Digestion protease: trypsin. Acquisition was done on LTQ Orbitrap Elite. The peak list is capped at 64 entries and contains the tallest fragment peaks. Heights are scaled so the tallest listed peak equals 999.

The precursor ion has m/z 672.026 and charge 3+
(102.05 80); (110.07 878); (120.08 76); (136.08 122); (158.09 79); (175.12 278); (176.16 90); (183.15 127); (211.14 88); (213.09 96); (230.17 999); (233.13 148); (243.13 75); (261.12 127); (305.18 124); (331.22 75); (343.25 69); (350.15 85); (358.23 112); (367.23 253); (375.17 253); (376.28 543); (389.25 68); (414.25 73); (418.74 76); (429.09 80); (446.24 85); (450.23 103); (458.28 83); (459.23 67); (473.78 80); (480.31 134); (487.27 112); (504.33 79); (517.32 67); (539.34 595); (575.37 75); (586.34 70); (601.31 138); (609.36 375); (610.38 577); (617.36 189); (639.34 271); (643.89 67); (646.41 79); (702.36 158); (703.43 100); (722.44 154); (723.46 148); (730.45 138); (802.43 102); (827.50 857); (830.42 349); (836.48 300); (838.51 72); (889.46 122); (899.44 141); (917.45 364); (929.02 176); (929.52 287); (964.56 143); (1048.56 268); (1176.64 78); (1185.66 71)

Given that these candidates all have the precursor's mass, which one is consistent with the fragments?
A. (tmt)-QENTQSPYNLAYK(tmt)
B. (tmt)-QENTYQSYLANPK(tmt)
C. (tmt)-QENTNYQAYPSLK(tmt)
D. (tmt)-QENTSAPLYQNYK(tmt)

A
Counting the matched b and y ions gives 10 for A, 5 for B, 5 for C and 6 for D.

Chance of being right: 99%
Fragment annotation:
mz,ion
102.05,E immonium
136.08,Y immonium
230.17,cleaved tag
358.23,b1
375.17,int. PYN
376.28,y1
487.27,b2
539.34,y2
601.31,b3
610.38,y3
702.36,b4
723.46,y4
802.43,a5
830.42,b5
889.46,a6
899.44,b6-H2O
917.45,b6